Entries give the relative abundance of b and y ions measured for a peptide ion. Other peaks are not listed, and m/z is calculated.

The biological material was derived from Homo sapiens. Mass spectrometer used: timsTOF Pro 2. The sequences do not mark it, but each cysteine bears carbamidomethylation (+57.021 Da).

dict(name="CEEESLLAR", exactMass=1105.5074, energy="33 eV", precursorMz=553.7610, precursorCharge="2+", msms=[
    (246.156, 0.63, "y2"),
    (359.240, 0.51, "y3"),
    (472.324, 0.39, "y4"),
    (559.356, 0.68, "y5"),
    (688.399, 1.00, "y6"),
    (817.441, 0.36, "y7"),
    (946.484, 0.22, "y8")
])

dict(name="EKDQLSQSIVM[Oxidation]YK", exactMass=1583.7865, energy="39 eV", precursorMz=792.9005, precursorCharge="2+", msms=[
    (310.176, 1.00, "y2"),
    (373.172, 0.84, "b3"),
    (457.212, 0.59, "y3"),
    (501.230, 0.96, "b4"),
    (556.280, 0.69, "y4"),
    (614.314, 0.64, "b5"),
    (756.396, 0.09, "y6"),
    (884.455, 0.74, "y7"),
    (971.487, 0.82, "y8"),
    (1029.521, 0.66, "b9"),
    (1084.571, 0.47, "y9"),
    (1128.589, 0.34, "b10"),
    (1327.656, 0.66, "y11")
])

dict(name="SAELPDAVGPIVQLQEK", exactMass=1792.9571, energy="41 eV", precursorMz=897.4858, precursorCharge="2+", msms=[
    (276.155, 0.21, "y2"),
    (288.119, 0.40, "b3"),
    (401.203, 1.00, "b4"),
    (404.214, 0.38, "y3"),
    (498.256, 0.24, "b5"),
    (517.298, 0.45, "y4"),
    (613.283, 0.25, "b6"),
    (645.357, 0.26, "y5"),
    (684.320, 0.32, "b7"),
    (744.425, 0.52, "y6"),
    (783.388, 0.83, "b8"),
    (840.410, 0.35, "b9"),
    (954.562, 0.14, "y8"),
    (1011.583, 0.42, "y9"),
    (1110.652, 0.22, "y10"),
    (1149.615, 0.33, "b12"),
    (1393.769, 0.37, "y13")
])

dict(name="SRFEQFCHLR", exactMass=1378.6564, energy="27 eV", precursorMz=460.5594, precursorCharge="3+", msms=[
    (288.203, 0.76, "y2"),
    (293.150, 0.50, "y4 2+"),
    (366.684, 0.67, "y5 2+"),
    (391.209, 0.42, "b3"),
    (425.262, 1.00, "y3"),
    (520.251, 0.86, "b4"),
    (546.738, 0.33, "b8 2+"),
    (568.769, 0.53, "y8 2+"),
    (585.293, 0.98, "y4"),
    (648.310, 0.76, "b5"),
    (732.361, 0.18, "y5"),
    (795.378, 0.15, "b6"),
    (955.409, 0.04, "b7")
])

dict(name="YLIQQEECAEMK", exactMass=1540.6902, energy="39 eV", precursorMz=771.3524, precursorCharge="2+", msms=[
    (277.155, 0.78, "b2"),
    (278.153, 1.00, "y2"),
    (390.239, 0.87, "b3"),
    (478.233, 0.46, "y4"),
    (638.264, 0.90, "y5"),
    (646.356, 0.92, "b5"),
    (767.306, 0.94, "y6"),
    (896.349, 0.84, "y7"),
    (904.441, 0.76, "b7"),
    (1024.407, 0.52, "y8"),
    (1152.466, 0.59, "y9"),
    (1265.550, 0.61, "y10")
])